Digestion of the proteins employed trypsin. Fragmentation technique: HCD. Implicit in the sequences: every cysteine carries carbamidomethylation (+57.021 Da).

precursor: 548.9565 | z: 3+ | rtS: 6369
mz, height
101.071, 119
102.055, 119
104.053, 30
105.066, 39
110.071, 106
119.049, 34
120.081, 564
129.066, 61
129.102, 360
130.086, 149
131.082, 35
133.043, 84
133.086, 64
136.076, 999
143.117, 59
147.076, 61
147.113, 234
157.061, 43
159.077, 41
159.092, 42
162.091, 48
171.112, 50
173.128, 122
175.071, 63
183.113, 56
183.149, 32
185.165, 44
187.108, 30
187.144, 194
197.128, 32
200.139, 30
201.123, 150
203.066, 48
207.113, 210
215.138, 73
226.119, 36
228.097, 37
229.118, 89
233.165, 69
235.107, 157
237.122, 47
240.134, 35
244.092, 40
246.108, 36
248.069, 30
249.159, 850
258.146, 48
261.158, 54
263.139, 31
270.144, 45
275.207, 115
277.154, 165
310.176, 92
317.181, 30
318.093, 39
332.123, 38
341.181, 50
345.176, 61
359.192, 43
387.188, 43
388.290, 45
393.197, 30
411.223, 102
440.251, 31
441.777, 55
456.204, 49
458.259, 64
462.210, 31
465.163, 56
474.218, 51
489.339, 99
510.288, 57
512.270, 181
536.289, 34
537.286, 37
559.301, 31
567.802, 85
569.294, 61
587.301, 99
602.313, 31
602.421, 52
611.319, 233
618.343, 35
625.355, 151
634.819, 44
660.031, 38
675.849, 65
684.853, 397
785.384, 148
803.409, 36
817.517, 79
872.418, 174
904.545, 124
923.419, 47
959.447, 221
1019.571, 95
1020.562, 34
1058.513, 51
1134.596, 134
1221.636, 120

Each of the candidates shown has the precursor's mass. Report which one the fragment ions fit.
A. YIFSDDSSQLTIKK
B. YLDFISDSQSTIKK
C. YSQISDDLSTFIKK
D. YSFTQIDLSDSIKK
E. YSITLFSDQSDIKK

Answer: A
b and y ions with a match: 15 for A, 6 for B, 3 for C, 3 for D and 3 for E.

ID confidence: fairly confident
Annotated peaks: 147.113 is y1, 275.207 is y2, 388.290 is y3, 489.339 is y4, 602.421 is y5, 817.517 is y7, 904.545 is y8, 1019.571 is y9, 510.288 is y9++, 1134.596 is y10, 567.802 is y10++, 1221.636 is y11, 611.319 is y11++, 684.853 is y12++, 277.154 is b2, 129.102 is y1-H2O, 130.086 is y1-NH3, 602.313 is y11-H2O++, 675.849 is y12-H2O++, 249.159 is a2, 147.076 is int SS-CO, 157.061 is int SS-H2O, 175.071 is int SS, 187.144 is int LT-CO, 197.128 is int LT-H2O, 203.066 is int SD, 207.113 is int FS-CO, 215.138 is int LT, 233.165 is int IF-CO, 235.107 is int FS, 261.158 is int IF, 318.093 is int SDD, 465.163 is int FSDD, 101.071 is Imm-Q, 120.081 is Imm-F, 136.076 is Imm-Y
Further peaks fit a co-eluting peptide: LSSAVEVSSCITTYK [z=3] - 201.123 is b2, 310.176 is y2, 359.192 is b4, 411.223 is y3, 458.259 is b5, 512.270 is y4, 587.301 is b6, 625.355 is y5, 785.384 is y6, 872.418 is y7, 959.447 is y8, 1058.513 is y9